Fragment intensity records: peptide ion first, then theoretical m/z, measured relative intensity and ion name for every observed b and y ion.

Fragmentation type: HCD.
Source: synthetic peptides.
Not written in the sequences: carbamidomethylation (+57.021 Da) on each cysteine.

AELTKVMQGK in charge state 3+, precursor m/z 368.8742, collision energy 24
147.113 12 y1
201.087 39 b2
204.134 11 y2
332.193 8 y3
345.702 27 y6^2
387.215 5 b7^2
396.226 47 y7^2
415.219 2 b4
452.768 100 y8^2
463.233 27 y4
517.289 26 y9^2
562.302 45 y5
690.397 32 y6
791.444 19 y7

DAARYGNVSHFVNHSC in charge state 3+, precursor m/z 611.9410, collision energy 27
179.048 55 y1
187.071 4 b2
266.081 86 y2
374.672 9 b7^2
382.163 2 y6^2
403.139 15 y3
414.210 4 b4
424.206 12 b8^2
450.693 54 y7^2
467.723 10 b9^2
494.209 25 y8^2
517.182 17 y4
536.252 64 b10^2
543.743 3 y9^2
577.273 2 b5
609.786 50 b11^2
616.251 35 y5
629.275 3 y11^2
634.294 5 b6
659.320 25 b12^2
710.807 4 y12^2
716.342 100 b13^2
748.337 39 b7
763.319 65 y6
784.871 66 b14^2
824.376 4 y14^2
828.387 25 b15^2
847.406 29 b8
900.378 25 y7
934.438 60 b9
987.410 9 y8
1071.497 5 b10
1317.633 3 b12
1431.676 5 b13

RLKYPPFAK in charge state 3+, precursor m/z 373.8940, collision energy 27
147.113 66 y1
183.113 3 y3^2
218.150 23 y2
231.639 2 y4^2
270.192 13 b2
280.166 86 y5^2
281.179 47 b4^2
329.705 40 b5^2
361.697 3 y6^2
365.218 21 y3
378.232 4 b6^2
398.287 67 b3
451.766 8 b7^2
462.271 100 y4
487.285 7 b8^2
559.324 100 y5
561.351 53 b4
722.387 7 y6

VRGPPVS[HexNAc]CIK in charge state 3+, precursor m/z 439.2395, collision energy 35
147.113 100 y1
205.629 18 b4^2
254.156 69 b5^2
256.177 25 b2
260.197 44 y2
303.690 18 b6^2
313.198 28 b3
410.251 15 b4
420.228 23 y3
606.372 68 b6

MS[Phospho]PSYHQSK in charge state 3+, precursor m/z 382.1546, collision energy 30
147.113 35 y1
234.145 29 y2
299.046 23 b2
362.203 25 y3
375.182 30 y6^2
423.709 52 y7^2
499.262 54 y4
662.326 44 y5
749.358 100 y6